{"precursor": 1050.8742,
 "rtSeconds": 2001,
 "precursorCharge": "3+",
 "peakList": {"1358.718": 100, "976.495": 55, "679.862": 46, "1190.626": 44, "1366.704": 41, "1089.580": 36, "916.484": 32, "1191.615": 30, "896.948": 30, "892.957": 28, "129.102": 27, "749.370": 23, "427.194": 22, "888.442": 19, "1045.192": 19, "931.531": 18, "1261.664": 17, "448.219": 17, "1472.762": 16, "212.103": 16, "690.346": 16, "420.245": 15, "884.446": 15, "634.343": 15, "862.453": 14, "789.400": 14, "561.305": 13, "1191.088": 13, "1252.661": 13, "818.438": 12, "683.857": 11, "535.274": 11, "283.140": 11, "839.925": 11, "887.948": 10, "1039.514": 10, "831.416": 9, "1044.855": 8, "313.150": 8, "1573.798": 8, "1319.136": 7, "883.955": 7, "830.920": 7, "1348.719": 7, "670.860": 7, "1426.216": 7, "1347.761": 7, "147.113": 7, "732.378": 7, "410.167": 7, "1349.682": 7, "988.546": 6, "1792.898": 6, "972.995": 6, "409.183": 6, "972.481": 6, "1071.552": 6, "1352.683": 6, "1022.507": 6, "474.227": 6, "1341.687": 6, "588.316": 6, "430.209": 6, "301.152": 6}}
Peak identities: y13 1358.718; y9 976.495; y13++ 679.862; y11 1190.626; b12 1366.704; b16++ 896.948; y17++ 892.957; y1-H2O 129.102; y7 749.370; internal NPNT 427.194; b16-NH3++ 888.442; precursor-NH3+++ 1045.192; b8 931.531; y12 1261.664; b4 448.219; y14 1472.762; internal NP 212.103; b6 690.346; y4 420.245; y17-NH3++ 884.446; y6 634.343; y8 862.453; b14++ 789.400; b5 561.305; b11 1252.661; b7 818.438; b12++ 683.857; y5 535.274; b3-H2O 283.140; b15++ 839.925; b16-H2O++ 887.948; b15-NH3++ 831.416; internal PNT 313.150; y15 1573.798; y17-H2O++ 883.955; b15-H2O++ 830.920; y13-H2O++ 670.860; y1 147.113; b13++ 732.378; b12-NH3 1349.682; b9 988.546; b16 1792.898; b18-NH3++ 972.481; b19-H2O++ 1022.507; y13-NH3 1341.687; b4-H2O 430.209; b3 301.152
Match: DGKFLEKLGTYNPNTNPATINLDVDSSVK - confident
Modifications: none | Calculated monoisotopic mass: 3149.5881 Da | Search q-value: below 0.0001 | Observed mass: 3149.601 Da | Order not shown by the fragments: D1-K3, T10-Y11, T19-I20, S26-V28

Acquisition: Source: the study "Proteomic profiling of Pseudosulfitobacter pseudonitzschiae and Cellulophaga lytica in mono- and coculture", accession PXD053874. Organisms in this study: Cellulophaga lytica and Pseudosulfitobacter pseudonitzschiae. Experimental condition: material: cells from agar colonies; medium: RMAR agar (1.2% agar). Proteolysis: trypsin. MS instrument: Orbitrap Exploris 480 | fragmentation: HCD.